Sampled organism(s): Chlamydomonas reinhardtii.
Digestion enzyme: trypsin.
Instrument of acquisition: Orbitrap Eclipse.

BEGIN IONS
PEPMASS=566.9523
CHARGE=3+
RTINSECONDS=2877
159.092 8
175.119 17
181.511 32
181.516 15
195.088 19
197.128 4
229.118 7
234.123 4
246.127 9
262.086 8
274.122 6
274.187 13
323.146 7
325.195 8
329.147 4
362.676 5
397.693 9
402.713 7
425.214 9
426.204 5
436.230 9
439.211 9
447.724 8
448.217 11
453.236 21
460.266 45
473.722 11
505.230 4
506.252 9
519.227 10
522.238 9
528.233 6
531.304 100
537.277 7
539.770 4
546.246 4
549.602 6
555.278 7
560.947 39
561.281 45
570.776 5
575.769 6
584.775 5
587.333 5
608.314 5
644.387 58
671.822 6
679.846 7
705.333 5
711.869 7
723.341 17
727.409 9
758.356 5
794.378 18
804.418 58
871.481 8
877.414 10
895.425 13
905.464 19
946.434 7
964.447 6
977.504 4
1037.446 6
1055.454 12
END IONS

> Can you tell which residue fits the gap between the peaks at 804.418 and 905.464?
Between the peaks lies a gap of 101.046, matching threonine (T), for which the residue mass is 101.048.

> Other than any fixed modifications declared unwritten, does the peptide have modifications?
Yes. Mods: carbamidomethylation on C10.

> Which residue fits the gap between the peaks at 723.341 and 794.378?
Spacing 71.037 -> alanine (A), residue mass 71.037.

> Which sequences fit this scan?
GHQLTADATC(+57.02)IAWVR - 99%

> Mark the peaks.
y1 (175.119), y2 (274.187), y3 (460.266), y4 (531.304), y5 (644.387), y6 (804.418), y6++ (402.713), y7 (905.464), y7++ (453.236), b2 (195.088), b3 (323.146), b4 (436.230), b5 (537.277), b6 (608.314), b7 (723.341), b8 (794.378), b8++ (397.693), b9 (895.425), b9++ (448.217), b10 (1055.454), b10++ (528.233), b11++ (584.775), y12-H2O++ (679.846), b7-H2O (705.333), b9-H2O (877.414), b9-H2O++ (439.211), b10-H2O (1037.446), b10-H2O++ (519.227), b11-H2O++ (575.769), parent-H2O+++ (560.947), int(C(+57.02)I-CO) (246.127), int(TC(+57.02)) (262.086), int(C(+57.02)I) (274.122), imm W (159.092), parent-H2O+++ 13C (561.281)